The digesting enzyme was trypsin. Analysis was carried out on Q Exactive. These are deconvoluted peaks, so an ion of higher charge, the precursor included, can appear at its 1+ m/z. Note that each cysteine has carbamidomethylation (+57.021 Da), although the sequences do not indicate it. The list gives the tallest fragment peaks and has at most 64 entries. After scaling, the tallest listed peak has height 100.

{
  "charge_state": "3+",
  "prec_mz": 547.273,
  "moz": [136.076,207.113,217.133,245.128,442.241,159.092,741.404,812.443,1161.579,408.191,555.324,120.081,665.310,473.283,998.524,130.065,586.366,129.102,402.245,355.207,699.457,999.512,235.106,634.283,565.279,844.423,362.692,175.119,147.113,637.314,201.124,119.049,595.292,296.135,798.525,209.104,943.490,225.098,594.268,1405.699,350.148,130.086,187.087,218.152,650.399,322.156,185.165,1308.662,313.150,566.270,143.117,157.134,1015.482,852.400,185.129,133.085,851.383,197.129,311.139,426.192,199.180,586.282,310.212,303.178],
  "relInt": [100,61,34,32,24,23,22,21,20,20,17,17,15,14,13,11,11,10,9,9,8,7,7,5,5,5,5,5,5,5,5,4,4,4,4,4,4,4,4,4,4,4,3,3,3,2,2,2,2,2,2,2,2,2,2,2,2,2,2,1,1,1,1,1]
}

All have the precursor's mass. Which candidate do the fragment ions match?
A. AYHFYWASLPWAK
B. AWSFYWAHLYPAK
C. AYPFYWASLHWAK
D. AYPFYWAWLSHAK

It's D: AYPFYWAWLSHAK.

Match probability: 99%
Interpreted peaks: 147.11 [y(1)] | 218.15 [y(2)] | 355.21 [y(3)] | 442.24 [y(4)] | 555.32 [y(5)] | 741.40 [y(6)] | 812.44 [y(7)] | 998.52 [y(8)] | 1161.58 [y(9)] | 1308.66 [y(10)] | 1405.70 [y(11)] | 235.11 [b(2)] | 129.10 [y(1)-H2O] | 130.09 [y(1)-NH3] | 201.12 [y(2)-NH3] | 362.69 [y(6)-NH3^2] | 207.11 [a(2)] | 209.10 [internal HA] | 217.13 [internal PF-CO] | 225.10 [internal SH] | 245.13 [internal PF] | 296.14 [internal SHA] | 311.14 [internal FY] | 322.16 [internal YW-CO] | 350.15 [internal YW] | 408.19 [internal YPF] | 594.27 [internal PFYW] | 665.31 [internal PFYWA] | 851.38 [internal PFYWAW] | 120.08 [imm F] | 136.08 [imm Y] | 159.09 [imm W]